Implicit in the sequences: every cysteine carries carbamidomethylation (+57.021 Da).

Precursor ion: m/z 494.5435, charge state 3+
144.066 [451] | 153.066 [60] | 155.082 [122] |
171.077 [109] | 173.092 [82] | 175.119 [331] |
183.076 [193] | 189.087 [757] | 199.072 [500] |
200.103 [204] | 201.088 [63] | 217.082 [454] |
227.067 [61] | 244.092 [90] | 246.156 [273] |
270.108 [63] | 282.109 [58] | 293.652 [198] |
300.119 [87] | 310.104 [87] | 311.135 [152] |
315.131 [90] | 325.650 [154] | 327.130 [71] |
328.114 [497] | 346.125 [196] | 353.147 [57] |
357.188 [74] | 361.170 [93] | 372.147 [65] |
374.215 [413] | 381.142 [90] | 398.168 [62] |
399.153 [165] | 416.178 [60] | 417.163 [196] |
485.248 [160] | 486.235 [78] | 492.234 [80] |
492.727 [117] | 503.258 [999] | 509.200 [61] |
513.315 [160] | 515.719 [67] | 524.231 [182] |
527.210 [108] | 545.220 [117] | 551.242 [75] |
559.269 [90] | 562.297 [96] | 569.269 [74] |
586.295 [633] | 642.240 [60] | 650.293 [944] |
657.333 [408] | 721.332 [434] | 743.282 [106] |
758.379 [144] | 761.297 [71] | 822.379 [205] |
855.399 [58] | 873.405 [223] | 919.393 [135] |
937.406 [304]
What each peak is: 175.119 y1+ +R; 246.156 y2+ +A; 374.215 y3+ +Q; 503.258 y4+ +E; 650.293 y5+ +M(ox); 325.650 y5++; 721.332 y6+ +A; 361.170 y6++; 822.379 y7+ +T; 937.406 y8+ +D; 217.082 b2+ +DT; 346.125 b3+ +E; 417.163 b4+ +A; 545.220 b5+ +Q; 761.297 b7+ +DT; 357.188 y3-NH3+; 485.248 y4-H2O+; 486.235 y4-NH3+; 586.295 y5-CH4SO+; 293.652 y5-CH4SO++; 657.333 y6-CH4SO+; 758.379 y7-CH4SO+; 873.405 y8-CH4SO+; 919.393 y8-H2O+; 524.231 y9-H2O++; 199.072 b2-H2O+; 328.114 b3-H2O+; 399.153 b4-H2O+; 527.210 b5-H2O+; 642.240 b6-H2O+; 743.282 b7-H2O+; 189.087 a2+; 155.082 internal TA-H2O; 173.092 internal TA; 183.076 internal EA-H2O; 200.103 internal AQ; 201.088 internal EA; 244.092 internal QD; 315.131 internal AQD; 416.178 internal AQDT
Hits:
1. DTEAQDTAM(ox)EQAR [99%]
Formula: C56H92N18O27S | Calculated monoisotopic mass: 1480.6100 Da | Backbone bonds with an ion: 11 of 12 | Species: Homo sapiens | Observed mass: 1480.609 Da | Order not shown by the fragments: D1-T2

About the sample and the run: The sample was prepared from Homo sapiens. Sample details: run type: fraction series; strain: Jurkat; material: cell lysate; extract: ubiquitinated peptides (COFRADIC enrichment); method: Q Exactive. The digesting enzyme was trypsin. Which fragmentation method? HCD.